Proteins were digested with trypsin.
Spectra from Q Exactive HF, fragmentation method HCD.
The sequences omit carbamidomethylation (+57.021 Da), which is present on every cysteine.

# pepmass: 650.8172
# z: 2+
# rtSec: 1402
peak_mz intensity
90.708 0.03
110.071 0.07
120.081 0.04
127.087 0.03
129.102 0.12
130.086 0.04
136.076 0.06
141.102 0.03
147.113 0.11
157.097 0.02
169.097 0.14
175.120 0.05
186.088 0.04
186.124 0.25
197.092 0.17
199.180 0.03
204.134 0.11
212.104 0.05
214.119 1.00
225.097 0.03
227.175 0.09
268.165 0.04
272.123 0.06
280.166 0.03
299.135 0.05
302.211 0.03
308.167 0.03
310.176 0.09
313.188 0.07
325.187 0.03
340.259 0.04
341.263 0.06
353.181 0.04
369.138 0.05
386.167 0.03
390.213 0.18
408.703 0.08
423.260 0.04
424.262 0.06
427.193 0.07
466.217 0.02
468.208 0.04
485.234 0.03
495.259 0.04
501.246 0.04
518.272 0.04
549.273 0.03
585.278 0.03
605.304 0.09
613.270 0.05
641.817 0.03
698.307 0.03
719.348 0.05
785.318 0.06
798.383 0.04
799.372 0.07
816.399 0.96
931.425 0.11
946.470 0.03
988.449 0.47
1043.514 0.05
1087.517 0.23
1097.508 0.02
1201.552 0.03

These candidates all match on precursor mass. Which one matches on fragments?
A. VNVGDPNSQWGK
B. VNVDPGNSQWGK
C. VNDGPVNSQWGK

A - VNVGDPNSQWGK.

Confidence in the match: 99%
Identified fragments:
* 129.10 = y1-18
* 130.09 = y1-17
* 147.11 = y1
* 157.10 = int VG
* 186.12 = a2
* 197.09 = b2-17
* 204.13 = y2
* 212.10 = int PN
* 214.12 = b2
* 272.12 = int VGD
* 299.14 = int PNS
* 313.19 = b3
* 353.18 = b4-17
* 386.17 = int NVGD
* 390.21 = y3
* 408.70 = y7^2
* 427.19 = int PNSQ
* 466.22 = y8^2
* 468.21 = b5-17
* 485.23 = b5
* 501.25 = y4-17
* 518.27 = y4
* 605.30 = y5
* 613.27 = int PNSQW
* 641.82 = prec-18^2
* 719.35 = y6
* 798.38 = y7-18
* 799.37 = y7-17
* 816.40 = y7
* 931.43 = y8
* 988.45 = y9
* 1087.52 = y10
* 1097.51 = b10
* 1201.55 = y11